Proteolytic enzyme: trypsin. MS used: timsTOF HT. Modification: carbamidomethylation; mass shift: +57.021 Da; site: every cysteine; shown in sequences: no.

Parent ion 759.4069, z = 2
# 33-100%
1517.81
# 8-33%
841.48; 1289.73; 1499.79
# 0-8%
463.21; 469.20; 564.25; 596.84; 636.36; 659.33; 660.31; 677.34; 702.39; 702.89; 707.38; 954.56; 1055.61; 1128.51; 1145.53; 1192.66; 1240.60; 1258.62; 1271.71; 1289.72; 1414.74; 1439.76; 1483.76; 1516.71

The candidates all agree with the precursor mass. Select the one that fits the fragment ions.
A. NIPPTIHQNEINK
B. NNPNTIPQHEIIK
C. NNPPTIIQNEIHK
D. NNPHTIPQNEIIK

D, that is, NNPHTIPQNEIIK. Matches (b and y ions) = 2 for A, 6 for B, 4 for C and 12 for D.

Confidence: 0.99
Marked peaks:
mz,ion
463.21,b4
469.20,internal PQNE
564.25,b5
596.84,y10(2+)
636.36,y11-H2O(2+)
659.33,b6-H2O
660.31,b6-NH3
677.34,b6
702.39,y12(2+)
702.89,y12(2+) iso1
841.48,y7
954.56,y8
1055.61,y9
1128.51,b10-NH3
1145.53,b10
1192.66,y10
1240.60,b11-H2O
1258.62,b11
1271.71,y11-H2O
1289.72,y11
1517.81,prec